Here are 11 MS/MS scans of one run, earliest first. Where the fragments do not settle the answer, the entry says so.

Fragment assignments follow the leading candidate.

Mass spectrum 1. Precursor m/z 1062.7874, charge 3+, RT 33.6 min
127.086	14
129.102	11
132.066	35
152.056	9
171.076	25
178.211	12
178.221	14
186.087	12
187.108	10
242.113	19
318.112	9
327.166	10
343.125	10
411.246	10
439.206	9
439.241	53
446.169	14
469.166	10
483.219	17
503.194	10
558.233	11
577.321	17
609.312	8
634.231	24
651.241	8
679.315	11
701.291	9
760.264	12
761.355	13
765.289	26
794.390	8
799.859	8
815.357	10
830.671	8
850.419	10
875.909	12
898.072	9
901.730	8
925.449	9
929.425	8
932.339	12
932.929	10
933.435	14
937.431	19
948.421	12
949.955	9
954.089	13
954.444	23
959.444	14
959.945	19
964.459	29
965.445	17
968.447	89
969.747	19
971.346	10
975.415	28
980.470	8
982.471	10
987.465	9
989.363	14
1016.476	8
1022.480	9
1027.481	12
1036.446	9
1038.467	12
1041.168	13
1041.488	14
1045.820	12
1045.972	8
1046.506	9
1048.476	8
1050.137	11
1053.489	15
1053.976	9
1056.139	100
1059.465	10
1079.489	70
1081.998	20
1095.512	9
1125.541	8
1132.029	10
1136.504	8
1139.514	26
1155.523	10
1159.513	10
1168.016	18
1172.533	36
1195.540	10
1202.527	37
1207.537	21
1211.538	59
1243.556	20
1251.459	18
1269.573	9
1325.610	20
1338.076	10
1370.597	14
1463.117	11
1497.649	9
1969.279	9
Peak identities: no assignments
Likeliest peptide: no reliable match

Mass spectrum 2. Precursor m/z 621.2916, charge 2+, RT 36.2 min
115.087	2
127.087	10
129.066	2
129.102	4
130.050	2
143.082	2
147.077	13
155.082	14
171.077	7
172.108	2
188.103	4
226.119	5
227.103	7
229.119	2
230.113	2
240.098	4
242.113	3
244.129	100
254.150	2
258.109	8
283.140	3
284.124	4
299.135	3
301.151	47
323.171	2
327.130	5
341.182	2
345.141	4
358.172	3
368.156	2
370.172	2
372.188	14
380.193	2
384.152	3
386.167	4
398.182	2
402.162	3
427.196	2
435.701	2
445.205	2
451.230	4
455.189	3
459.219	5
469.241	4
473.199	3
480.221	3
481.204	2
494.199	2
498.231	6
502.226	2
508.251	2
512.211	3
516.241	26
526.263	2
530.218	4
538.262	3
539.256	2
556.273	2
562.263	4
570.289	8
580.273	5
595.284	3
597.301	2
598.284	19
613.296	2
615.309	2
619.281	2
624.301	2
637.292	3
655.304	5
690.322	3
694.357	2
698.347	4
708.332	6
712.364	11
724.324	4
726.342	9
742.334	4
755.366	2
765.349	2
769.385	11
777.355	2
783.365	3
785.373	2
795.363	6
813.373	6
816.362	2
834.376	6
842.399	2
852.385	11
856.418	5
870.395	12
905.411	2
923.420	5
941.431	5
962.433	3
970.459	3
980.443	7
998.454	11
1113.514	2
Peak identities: no assignments
Likeliest peptide: no confident match

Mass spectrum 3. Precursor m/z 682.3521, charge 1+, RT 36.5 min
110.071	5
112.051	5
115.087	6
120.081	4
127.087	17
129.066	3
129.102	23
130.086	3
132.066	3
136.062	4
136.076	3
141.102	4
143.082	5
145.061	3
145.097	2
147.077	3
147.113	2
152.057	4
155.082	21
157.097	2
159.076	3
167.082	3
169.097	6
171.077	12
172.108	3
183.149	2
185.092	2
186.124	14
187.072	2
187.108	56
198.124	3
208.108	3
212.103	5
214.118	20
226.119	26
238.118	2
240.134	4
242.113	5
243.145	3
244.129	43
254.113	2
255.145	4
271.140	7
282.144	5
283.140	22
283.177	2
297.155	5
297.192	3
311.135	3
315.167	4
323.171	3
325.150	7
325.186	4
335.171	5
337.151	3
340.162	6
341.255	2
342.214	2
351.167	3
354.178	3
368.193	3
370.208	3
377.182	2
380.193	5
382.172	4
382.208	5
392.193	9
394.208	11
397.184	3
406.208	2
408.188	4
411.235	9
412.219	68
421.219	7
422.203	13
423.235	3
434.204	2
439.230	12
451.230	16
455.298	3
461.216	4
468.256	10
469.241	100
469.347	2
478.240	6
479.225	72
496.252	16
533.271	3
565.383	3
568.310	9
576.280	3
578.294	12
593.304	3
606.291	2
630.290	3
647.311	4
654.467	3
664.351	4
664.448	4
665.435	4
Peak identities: 127.09 = internal GP-CO; 129.07 = internal AG; 129.10 = a2; 155.08 = internal GP; 157.10 = b2; 169.10 = y2-H2O; 186.12 = a3; 187.11 = y2; 212.10 = internal GGP; 214.12 = b3; 226.12 = y3-H2O; 243.15 = a4; 244.13 = y3; 271.14 = b4; 283.14 = internal GGPA; 297.16 = y4-H2O; 315.17 = y4; 323.17 = internal PAGP; 368.19 = b5; 411.24 = a6; 412.22 = y5; 421.22 = b6-H2O; 439.23 = b6; 468.26 = a7; 469.24 = y6; 478.24 = b7-H2O; 496.25 = b7; 593.30 = b8
Likeliest peptide: VGGGPAGPA (high)

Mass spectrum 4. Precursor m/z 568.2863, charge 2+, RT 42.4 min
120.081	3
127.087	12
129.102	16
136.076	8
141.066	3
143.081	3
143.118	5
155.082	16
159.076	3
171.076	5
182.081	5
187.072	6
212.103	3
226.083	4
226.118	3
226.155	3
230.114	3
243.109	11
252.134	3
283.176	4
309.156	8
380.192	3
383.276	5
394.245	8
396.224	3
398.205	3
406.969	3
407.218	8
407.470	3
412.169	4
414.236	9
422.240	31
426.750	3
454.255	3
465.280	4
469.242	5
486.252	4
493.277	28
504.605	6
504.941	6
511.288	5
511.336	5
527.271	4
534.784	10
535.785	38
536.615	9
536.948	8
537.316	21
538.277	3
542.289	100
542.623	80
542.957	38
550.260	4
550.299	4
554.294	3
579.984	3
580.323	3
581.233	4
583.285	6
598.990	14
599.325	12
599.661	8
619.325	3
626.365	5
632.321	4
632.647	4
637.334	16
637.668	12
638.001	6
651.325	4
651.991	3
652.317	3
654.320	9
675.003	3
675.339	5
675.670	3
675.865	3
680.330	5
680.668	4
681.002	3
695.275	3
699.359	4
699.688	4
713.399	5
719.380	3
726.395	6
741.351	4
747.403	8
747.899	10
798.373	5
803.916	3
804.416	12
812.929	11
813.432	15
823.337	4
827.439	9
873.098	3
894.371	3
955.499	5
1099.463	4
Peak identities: no assignments
Likeliest peptide: unidentified

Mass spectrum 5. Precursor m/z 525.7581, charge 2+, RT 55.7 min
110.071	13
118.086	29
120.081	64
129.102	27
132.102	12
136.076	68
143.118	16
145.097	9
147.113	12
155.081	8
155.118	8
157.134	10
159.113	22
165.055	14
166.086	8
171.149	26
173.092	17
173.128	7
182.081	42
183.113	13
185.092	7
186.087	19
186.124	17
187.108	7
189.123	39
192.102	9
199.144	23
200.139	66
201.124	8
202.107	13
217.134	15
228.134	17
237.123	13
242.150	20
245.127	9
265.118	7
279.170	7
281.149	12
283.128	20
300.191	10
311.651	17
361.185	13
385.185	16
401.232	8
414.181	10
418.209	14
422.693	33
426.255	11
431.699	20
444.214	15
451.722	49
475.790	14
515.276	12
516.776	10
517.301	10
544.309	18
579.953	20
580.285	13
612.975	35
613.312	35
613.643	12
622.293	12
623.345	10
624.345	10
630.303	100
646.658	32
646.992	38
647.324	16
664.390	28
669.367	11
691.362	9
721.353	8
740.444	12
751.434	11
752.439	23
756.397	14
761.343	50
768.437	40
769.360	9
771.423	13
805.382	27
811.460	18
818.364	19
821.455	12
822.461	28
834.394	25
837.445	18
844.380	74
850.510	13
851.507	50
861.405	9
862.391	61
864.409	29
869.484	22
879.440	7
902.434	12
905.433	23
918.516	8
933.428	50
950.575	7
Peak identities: 118.09 = y1; 189.12 = y2; 401.23 = b3; 422.69 = b7-H2O^2+; 431.70 = b7^2+; 515.28 = b4; 630.30 = b5; 761.34 = b6; 834.39 = a7; 844.38 = b7-H2O; 862.39 = b7; 905.43 = a8; 933.43 = b8
Likeliest peptide: RLMNDMTAV (fairly high)
Probably co-isolated: FPSSNVHVY, 2+, precursor 525.26. Ions: 182.08 = y1; 245.13 = b2; 281.15 = y2; 418.21 = y3; 769.36 = b7; 805.38 = y7; 902.43 = y8

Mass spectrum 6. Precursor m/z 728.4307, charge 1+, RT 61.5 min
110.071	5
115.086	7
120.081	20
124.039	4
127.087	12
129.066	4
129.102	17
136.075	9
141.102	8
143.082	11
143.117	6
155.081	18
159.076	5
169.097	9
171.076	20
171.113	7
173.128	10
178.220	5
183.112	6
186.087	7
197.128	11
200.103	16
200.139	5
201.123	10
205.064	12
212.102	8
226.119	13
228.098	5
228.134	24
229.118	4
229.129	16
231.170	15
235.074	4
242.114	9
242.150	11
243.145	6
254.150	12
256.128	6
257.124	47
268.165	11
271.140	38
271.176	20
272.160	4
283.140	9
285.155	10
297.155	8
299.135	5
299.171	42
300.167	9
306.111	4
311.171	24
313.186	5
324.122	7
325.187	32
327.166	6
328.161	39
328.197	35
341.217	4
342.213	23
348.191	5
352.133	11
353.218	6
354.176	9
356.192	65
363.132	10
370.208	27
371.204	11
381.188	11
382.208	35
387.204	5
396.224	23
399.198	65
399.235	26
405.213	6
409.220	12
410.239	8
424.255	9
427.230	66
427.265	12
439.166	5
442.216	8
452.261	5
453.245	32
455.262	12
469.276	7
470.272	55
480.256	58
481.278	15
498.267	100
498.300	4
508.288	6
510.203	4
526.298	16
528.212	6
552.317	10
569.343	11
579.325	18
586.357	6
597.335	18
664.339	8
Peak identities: 115.09 = a2; 143.08 = b2; 186.09 = internal GAG; 200.10 = internal AGA; 228.13 = internal AVG; 231.17 = y2; 242.15 = b3; 257.12 = internal GAGA; 271.18 = a4; 285.16 = internal VGAG; 299.17 = b4; 341.22 = y4-H2O; 342.21 = a5; 370.21 = b5; 399.24 = a6; 409.22 = b6-H2O; 427.23 = b6; 470.27 = a7; 480.26 = b7-H2O; 498.27 = b7; 569.34 = a8; 579.33 = b8-H2O; 586.36 = y7; 597.34 = b8
Likeliest peptide: AAVGAGAVL (fairly high)

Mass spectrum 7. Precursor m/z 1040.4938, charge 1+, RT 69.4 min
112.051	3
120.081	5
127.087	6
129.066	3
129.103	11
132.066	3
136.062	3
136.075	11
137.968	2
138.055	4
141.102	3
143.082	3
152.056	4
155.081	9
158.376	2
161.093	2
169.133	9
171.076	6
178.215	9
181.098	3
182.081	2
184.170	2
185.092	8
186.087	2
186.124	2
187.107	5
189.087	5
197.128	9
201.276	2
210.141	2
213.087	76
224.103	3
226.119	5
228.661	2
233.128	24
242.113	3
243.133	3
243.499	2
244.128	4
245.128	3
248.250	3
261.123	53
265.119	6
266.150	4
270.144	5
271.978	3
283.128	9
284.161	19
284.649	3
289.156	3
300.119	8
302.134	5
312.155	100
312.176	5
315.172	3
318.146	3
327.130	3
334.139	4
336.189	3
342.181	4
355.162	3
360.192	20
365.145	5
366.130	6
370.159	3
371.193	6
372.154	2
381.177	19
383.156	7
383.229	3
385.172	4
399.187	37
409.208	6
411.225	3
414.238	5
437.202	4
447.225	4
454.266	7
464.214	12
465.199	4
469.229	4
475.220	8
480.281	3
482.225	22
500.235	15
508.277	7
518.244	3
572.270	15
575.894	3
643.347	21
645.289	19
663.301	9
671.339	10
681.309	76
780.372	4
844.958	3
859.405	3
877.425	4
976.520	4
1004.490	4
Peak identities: 136.08 = Imm-Y; 182.08 = y1; 233.13 = a2; 261.12 = b2; 265.12 = y2-H2O; 283.13 = y2; 302.13 = internal DVS; 312.16 = internal VPD; 360.19 = b3; 370.16 = y3; 399.19 = internal PDVS; 409.21 = internal PVPD; 411.23 = internal VPDV; 469.23 = y4; 500.24 = internal PDVST; 508.28 = internal PVPDV; 572.27 = b5; 643.35 = a6; 663.30 = y6-H2O; 671.34 = b6; 681.31 = y6; 780.37 = y7; 877.43 = y8
Likeliest peptide: YPVPDVSTY (high)

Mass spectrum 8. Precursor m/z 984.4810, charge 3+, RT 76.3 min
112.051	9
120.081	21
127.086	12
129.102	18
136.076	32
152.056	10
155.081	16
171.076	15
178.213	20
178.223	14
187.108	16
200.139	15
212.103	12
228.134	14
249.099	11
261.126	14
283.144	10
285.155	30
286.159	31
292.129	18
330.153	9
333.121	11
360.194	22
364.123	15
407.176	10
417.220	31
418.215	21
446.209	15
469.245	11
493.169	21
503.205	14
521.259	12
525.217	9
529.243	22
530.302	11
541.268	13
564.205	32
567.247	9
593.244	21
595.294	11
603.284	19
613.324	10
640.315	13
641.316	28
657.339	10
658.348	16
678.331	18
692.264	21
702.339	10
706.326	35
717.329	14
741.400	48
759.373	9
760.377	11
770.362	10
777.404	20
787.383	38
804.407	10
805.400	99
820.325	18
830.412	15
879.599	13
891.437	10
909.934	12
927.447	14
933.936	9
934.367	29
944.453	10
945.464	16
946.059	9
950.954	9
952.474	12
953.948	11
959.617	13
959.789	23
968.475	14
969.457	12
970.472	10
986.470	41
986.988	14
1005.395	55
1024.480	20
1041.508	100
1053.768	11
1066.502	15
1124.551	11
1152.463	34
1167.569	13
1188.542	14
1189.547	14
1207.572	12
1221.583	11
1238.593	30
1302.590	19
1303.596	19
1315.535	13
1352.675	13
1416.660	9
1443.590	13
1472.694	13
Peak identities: no assignments
Likeliest peptide: unknown

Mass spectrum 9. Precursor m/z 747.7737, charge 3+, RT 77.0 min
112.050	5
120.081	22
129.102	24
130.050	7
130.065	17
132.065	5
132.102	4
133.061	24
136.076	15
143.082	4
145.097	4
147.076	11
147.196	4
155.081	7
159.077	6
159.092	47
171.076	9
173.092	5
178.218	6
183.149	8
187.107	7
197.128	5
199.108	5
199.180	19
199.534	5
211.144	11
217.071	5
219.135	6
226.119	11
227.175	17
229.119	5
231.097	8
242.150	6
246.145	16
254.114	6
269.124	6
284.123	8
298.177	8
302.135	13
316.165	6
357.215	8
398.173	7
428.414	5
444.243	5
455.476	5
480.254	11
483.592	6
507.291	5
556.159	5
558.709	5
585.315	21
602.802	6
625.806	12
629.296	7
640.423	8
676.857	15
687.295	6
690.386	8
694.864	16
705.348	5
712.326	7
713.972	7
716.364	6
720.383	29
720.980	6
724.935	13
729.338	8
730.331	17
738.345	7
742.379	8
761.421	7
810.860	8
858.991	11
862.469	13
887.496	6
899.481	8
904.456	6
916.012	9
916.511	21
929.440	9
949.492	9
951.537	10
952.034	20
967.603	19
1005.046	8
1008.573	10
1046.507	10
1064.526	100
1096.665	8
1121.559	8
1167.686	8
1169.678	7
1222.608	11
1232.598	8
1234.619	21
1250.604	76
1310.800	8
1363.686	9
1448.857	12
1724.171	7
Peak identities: 129.10 = y1-H2O; 199.18 = a2; 227.18 = b2; 724.94 = y13^2+; 858.99 = y16^2+; 887.50 = y17^2+; 916.01 = y18^2+; 951.54 = y19^2+; 952.03 = y19^2+ isotope; 967.60 = y8; 1167.69 = y10; 1448.86 = y13
Likeliest peptide: ILIAGGPGNPALAEPLIQNVRK (fairly high)

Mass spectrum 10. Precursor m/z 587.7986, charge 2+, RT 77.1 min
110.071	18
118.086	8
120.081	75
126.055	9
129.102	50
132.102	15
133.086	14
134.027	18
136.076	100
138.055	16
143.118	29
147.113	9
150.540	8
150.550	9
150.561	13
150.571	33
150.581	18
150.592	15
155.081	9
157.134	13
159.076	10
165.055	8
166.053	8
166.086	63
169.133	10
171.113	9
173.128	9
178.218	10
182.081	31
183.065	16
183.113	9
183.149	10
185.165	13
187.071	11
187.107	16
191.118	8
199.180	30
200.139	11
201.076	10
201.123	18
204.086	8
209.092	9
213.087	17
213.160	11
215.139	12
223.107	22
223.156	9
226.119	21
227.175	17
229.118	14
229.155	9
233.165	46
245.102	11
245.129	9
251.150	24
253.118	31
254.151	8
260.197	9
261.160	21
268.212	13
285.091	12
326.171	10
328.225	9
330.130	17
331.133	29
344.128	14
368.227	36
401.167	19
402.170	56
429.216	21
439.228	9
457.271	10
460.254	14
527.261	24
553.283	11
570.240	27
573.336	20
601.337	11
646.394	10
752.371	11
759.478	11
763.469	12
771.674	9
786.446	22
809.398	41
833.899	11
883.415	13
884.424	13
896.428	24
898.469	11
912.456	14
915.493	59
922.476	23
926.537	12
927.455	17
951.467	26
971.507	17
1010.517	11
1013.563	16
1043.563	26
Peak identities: 110.07 = Imm-H; 120.08 = Imm-F; 166.09 = y1; 223.16 = a2; 251.15 = b2; 253.12 = y2; 527.26 = b4; 752.37 = b6; 809.40 = b7; 922.48 = b8
Likeliest peptide: HIFEPQGISF (fairly high)

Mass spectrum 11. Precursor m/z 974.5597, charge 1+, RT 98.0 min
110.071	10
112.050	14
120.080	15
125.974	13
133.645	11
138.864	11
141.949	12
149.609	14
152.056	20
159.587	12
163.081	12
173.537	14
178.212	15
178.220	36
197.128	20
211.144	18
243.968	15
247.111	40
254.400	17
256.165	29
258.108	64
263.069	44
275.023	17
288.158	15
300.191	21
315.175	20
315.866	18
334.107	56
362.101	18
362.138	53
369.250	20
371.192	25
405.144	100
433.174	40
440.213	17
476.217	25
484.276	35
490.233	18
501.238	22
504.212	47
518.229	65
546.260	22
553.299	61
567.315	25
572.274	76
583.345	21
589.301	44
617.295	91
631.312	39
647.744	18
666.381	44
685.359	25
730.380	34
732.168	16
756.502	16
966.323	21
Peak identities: 247.11 = b2; 362.14 = b3; 433.17 = b4; 440.21 = b5-CH4SO; 476.22 = a5; 504.21 = b5; 553.30 = b6-CH4SO; 589.30 = a6; 617.30 = b6; 666.38 = b7-CH4SO; 730.38 = b7
Likeliest peptide: VM(ox)DAALLLI (fairly high)

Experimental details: Taxonomy: Homo sapiens. Sample conditions: extract: HLA-I bound peptides (immunoprecipitation). Protease digestion: not performed. Fragment spectra were generated by HCD and measured on Orbitrap Fusion Lumos.